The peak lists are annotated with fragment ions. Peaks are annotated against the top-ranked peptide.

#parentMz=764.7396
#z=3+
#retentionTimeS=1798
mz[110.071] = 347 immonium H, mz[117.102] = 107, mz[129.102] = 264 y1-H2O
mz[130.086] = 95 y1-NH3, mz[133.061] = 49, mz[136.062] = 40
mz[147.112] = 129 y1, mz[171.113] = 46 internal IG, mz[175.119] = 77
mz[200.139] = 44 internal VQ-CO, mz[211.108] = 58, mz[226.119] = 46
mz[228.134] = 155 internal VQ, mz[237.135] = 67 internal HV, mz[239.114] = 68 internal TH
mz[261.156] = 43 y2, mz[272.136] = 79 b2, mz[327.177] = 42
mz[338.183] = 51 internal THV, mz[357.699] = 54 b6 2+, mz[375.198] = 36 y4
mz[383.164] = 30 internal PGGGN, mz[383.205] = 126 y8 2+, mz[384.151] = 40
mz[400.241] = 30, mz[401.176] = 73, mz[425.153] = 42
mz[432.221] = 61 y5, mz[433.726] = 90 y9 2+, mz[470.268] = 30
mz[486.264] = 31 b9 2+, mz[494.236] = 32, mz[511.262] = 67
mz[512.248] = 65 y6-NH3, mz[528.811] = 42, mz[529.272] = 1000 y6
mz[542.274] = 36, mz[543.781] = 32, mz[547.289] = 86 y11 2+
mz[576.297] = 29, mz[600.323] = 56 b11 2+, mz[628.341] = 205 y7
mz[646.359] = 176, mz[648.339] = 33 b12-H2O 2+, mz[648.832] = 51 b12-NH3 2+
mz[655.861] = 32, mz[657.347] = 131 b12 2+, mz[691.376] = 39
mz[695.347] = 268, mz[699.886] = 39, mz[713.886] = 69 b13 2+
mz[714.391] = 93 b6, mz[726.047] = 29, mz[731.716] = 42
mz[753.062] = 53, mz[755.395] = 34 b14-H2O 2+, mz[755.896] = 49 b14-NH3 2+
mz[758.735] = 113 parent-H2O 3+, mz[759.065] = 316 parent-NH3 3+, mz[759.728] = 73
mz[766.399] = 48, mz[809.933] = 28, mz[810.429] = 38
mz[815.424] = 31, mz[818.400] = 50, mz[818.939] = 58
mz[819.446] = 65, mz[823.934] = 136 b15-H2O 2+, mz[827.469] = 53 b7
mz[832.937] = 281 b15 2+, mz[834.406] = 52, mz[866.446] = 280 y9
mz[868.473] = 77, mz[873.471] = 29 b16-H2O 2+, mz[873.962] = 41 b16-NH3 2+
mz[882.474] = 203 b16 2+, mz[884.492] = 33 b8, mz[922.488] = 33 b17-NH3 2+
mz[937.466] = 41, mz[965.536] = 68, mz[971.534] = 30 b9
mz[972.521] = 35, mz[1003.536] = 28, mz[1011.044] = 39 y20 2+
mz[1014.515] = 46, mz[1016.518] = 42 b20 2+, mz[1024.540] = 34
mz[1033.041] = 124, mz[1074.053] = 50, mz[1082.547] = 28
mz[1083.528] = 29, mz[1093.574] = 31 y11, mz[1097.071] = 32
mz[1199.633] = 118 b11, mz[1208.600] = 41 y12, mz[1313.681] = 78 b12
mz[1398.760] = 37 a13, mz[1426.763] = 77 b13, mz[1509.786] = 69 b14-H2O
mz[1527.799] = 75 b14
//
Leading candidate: DRVQSKIGSLDNITHVPGGGNK (very strong, 99%)
Elemental formula: C96H162N32O33 | Error: -0.5 ppm | Intensity explained: 69% | Organism: Homo sapiens | Order taken from the database: D1-R2, V3-K6

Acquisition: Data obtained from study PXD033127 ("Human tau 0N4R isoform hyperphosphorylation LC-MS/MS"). The sample originates from Homo sapiens. Sample details: material: recombinant tau 0N4R protein; genotype: wild type tau; treatment: PKA then SAPK4 phosphorylation. Proteins were subjected to digestion with trypsin. The mass spectrometer used for acquisition was Q Exactive.